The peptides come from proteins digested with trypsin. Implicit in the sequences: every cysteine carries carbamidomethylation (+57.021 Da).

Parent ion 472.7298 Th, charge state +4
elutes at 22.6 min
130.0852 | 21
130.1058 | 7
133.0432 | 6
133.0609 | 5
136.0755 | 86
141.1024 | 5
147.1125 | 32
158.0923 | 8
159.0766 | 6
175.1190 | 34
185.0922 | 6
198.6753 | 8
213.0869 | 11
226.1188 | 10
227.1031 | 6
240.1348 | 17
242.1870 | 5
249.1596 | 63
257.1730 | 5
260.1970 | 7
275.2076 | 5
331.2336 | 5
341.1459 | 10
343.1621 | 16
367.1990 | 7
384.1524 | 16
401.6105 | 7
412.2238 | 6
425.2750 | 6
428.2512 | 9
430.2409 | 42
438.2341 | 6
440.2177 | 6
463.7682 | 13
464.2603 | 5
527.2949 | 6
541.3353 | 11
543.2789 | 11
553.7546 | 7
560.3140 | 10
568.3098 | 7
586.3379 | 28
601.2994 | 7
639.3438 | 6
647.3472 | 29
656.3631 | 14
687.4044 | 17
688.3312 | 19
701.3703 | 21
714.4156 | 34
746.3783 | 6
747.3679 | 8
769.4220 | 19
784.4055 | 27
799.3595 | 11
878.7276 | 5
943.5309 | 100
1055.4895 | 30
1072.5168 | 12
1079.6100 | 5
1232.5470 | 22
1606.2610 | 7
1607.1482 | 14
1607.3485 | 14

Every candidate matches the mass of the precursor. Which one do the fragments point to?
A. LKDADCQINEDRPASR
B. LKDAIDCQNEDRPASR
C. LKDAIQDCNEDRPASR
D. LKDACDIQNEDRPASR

Selected: B, LKDAIDCQNEDRPASR. b and y ions matched to peaks: 7 for A, 10 for B, 8 for C and 7 for D.

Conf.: 99%
Assignments: y1 (175.12), y4 (430.24), y5 (586.34), y6 (701.37), y9 (1072.52), y10 (1232.55), b2 (242.19), b4 (428.25), b5 (541.34), b6 (656.36), y1-NH3 (158.09), y9-NH3 (1055.49), b7-NH3 (799.36), immonium C(cam) (133.04)